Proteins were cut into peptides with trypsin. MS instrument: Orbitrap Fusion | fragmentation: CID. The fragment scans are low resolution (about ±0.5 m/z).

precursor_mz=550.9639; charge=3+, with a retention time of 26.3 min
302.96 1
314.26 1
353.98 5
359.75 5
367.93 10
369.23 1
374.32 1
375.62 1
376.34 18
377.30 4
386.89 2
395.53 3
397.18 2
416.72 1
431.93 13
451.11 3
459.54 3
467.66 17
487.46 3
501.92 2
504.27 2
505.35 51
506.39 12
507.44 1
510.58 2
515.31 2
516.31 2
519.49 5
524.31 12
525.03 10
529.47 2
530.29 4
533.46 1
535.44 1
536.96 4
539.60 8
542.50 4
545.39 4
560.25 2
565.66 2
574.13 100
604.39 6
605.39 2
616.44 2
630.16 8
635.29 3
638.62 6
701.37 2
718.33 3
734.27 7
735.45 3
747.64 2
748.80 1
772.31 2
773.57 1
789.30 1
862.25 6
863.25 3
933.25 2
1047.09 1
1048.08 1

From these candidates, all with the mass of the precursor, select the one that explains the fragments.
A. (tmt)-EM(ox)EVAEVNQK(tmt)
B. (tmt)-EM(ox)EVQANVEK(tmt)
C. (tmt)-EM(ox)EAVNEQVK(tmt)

Pick B, (tmt)-EM(ox)EVQANVEK(tmt).

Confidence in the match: 0.99
Fragment ions:
376.34: y1
505.35: y2
604.39: y3
718.33: y4
359.75: y4^2
395.53: y5^2
459.54: y6^2
635.29: b3
734.27: b4
367.93: b4^2
862.25: b5
431.93: b5^2
467.66: b6^2
524.31: b7^2
574.13: b8^2
487.46: y2-H2O
377.30: y1 13C
605.39: y3 13C
735.45: b4 13C
863.25: b5 13C